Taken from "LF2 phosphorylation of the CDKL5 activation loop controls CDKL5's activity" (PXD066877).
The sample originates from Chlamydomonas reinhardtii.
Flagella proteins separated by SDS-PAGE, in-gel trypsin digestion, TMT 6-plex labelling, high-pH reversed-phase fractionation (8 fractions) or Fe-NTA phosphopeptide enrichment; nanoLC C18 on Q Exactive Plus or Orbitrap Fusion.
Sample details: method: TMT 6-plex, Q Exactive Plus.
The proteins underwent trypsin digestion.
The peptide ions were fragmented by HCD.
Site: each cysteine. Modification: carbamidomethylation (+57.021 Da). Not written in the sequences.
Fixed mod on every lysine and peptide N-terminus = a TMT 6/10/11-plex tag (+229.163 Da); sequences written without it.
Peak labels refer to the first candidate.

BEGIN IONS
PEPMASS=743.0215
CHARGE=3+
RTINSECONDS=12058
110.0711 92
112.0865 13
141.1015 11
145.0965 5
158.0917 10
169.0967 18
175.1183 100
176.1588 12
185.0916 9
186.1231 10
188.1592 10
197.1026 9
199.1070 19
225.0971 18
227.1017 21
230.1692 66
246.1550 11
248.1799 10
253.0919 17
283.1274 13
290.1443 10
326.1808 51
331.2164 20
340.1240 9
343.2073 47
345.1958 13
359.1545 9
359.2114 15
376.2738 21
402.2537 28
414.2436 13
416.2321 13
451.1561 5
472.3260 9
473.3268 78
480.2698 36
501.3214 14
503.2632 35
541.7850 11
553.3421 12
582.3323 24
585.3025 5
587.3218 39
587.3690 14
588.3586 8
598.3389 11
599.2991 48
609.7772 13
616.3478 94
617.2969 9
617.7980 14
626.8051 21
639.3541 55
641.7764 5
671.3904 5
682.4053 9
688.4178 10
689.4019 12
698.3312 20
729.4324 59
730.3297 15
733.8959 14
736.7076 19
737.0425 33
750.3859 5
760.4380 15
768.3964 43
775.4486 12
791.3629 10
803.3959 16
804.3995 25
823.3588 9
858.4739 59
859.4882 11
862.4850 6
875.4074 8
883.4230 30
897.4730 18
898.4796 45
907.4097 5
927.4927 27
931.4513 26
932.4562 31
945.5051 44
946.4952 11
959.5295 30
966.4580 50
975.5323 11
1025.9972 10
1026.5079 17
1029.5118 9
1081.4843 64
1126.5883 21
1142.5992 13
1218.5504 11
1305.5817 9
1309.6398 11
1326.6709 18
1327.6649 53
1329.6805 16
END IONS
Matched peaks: 175.12 is y1, 246.16 is y2, 343.21 is y3, 414.24 is y4, 582.33 is y6, 639.35 is y7, 768.40 is y8, 883.42 is y9, 641.78 is y12 2+, 345.20 is b1, 416.23 is b2, 503.26 is b3, 616.35 is b4, 729.43 is b5, 858.47 is b6, 945.51 is b7, 541.79 is b8 2+, 599.30 is b9 2+, 730.33 is b11 2+, 823.36 is b13 2+, 907.41 is b15 2+, 158.09 is y1-NH3, 326.18 is y3-NH3, 750.39 is y8-H2O, 966.46 is y10-CH4SO, 1081.48 is y11-CH4SO, 1218.55 is y12-CH4SO, 609.78 is y12-CH4SO 2+, 1305.58 is y13-CH4SO, 598.34 is b4-H2O, 927.49 is b7-H2O, 141.10 is int(PA-CO), 169.10 is int(PA), 197.10 is int(SH-CO), 225.10 is int(SH), 253.09 is int(HD), 340.12 is int(SHD), 110.07 is immonium H, 112.09 is immonium R-NH3, 230.17 is tag ion
Top candidate: DASLIESHDM[+15.9949]DEGPAAPAR
Certainty: 99%
Chemical formula: C89[13C]4H148N25[15N]O35S
Error: +0.0 ppm
Share of listed intensity explained: 54%
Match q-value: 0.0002
Source protein: Intraflagellar transport protein 46 (IFT46, A2T2X4)
Residues: 56-74
Apparently also in the isolation window: ELDSEQPLPAR/2 at m/z 742.40, with 553.34 is y5, 587.32 is b3, 803.40 is b5, 897.47 is y8, 931.45 is b6